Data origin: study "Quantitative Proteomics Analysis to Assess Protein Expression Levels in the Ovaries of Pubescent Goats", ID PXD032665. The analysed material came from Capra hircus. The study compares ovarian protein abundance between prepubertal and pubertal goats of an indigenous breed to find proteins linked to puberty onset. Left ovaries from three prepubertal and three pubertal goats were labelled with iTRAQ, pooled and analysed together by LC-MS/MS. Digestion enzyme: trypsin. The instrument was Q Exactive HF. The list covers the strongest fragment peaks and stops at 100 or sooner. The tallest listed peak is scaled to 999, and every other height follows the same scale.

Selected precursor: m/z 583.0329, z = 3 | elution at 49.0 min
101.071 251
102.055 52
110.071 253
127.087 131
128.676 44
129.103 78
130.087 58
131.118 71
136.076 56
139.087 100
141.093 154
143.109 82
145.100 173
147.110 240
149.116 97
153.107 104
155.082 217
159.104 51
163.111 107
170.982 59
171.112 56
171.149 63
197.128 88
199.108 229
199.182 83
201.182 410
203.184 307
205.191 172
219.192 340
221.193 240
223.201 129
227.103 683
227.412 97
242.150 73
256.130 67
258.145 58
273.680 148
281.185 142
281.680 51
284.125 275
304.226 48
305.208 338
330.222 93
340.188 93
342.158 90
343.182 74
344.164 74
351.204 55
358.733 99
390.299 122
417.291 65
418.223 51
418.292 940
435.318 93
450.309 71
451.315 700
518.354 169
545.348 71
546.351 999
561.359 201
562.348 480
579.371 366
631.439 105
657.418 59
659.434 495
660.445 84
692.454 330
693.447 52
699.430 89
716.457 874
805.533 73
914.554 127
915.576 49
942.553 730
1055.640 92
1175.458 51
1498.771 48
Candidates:
1. [iTRAQ8plex]-LQLGPEILQK[iTRAQ8plex] [almost certain]
PTMs: an iTRAQ 8-plex tag on the N-terminus and an iTRAQ 8-plex tag on K10; Monoisotopic mass: 1746.0865 Da; Matched intensity: 61%; Cleavages seen: 8 of 9; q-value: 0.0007; Neutral mass: 1746.077 Da; Residues whose order the peaks leave open: P5-E6
Peak labels:
b2 546.351
b1 418.292
b4 716.457
b6 942.553
y1 451.315
internal-PE 227.103
b3 659.434
y2-17 562.348
y2 579.371
whole tag 305.208
y3 692.454
imm Q 101.071
internal-PE-28 199.108
internal-GP 155.082
y2-18 561.359
a2 518.354
internal-GP-28 127.087
a6 914.554
a1 390.299
a3 631.439
b7 1055.640
b4-17 699.430
internal-QL 242.150
y4 805.533
internal-LG 171.112
imm E 102.055
y2-17^2 281.680